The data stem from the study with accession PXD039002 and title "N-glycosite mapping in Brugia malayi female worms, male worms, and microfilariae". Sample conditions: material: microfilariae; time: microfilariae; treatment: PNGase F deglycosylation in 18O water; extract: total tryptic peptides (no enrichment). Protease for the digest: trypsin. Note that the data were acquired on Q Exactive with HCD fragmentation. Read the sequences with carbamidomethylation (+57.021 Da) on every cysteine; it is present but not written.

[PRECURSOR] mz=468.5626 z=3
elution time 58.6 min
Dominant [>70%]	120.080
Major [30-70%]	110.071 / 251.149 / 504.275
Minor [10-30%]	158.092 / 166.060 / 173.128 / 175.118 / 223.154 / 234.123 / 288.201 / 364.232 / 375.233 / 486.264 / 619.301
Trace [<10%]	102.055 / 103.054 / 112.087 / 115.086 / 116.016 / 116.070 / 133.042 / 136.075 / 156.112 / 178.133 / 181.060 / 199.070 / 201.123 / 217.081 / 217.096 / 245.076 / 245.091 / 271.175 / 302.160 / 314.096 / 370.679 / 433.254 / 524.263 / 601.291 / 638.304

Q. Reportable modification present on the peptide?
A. None to report.

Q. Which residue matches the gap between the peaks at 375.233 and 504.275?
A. Here the gap is 129.042, a match for glutamate (E) with its residue mass of 129.043.

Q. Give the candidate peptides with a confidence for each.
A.
  LHICNFDESLR - 99%

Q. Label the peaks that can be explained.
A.
ion	m/z
E immonium	102.055
H immonium	110.071
R-NH3 immonium	112.087
F immonium	120.080
C(cam) immonium	133.042
y1-NH3	158.092
int. SL-CO	173.128
y1	175.118
int. ES-H2O	199.070
int. SL	201.123
int. ES	217.081
a2	223.154
int. DE	245.076
b2	251.149
y2-NH3	271.175
y2	288.201
b3	364.232
y3	375.233
y4-H2O	486.264
y4	504.275
b4	524.263
y5-H2O	601.291
y5	619.301
b5	638.304

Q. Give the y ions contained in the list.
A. y1, y2, y3, y4 and y5.

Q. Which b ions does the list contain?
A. b2, b3, b4 and b5.

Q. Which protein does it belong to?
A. Bm10912, isoform f (Bm10912, A0A1I9G4T4), residues 488 to 498.

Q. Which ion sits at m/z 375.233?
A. m/z 375.233: y3, the last 3 residues (SLR), charge 1+.